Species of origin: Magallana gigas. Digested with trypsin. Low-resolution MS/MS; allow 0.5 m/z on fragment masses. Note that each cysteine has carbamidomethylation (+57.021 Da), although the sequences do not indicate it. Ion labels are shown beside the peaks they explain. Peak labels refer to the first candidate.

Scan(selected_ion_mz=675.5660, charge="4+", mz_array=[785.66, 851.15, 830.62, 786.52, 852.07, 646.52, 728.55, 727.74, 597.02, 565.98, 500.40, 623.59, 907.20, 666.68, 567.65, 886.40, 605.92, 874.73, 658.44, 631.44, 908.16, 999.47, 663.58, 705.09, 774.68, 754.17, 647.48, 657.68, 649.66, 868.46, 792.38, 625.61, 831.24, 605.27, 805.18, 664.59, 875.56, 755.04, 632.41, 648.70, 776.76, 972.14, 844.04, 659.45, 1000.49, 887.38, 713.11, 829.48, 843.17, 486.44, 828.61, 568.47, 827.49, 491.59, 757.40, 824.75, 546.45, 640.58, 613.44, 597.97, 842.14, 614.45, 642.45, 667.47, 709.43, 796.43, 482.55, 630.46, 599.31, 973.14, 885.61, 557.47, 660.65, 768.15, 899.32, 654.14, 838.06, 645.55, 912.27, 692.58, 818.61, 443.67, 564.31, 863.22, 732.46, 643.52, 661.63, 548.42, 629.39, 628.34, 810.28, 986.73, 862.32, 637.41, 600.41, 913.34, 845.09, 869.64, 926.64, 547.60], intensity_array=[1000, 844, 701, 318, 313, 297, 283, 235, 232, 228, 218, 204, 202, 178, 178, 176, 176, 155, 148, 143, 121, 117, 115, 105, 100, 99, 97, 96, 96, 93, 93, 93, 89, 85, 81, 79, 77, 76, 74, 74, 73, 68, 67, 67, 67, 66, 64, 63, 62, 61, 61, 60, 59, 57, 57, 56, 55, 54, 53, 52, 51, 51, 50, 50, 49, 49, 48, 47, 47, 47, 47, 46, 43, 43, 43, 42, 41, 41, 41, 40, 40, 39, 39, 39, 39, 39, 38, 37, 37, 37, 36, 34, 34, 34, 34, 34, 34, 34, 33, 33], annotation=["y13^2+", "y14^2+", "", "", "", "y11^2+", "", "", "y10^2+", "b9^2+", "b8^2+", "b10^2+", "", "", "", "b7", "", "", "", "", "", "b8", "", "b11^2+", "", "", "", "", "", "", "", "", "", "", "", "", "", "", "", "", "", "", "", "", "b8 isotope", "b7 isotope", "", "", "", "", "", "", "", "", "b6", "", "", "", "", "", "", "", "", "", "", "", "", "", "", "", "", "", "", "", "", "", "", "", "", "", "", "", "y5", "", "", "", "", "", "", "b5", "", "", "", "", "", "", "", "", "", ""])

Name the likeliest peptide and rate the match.
LRENDEELMDYVTQHVYGQMTK, probability 0.99

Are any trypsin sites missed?
It contains 1, located after R2.

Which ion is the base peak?
m/z 785.66 is labelled y13^2+, which refers to the last 13 residues (DYVTQHVYGQMTK), charge 2+.

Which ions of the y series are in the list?
y5, y10, y11, y13 and y14.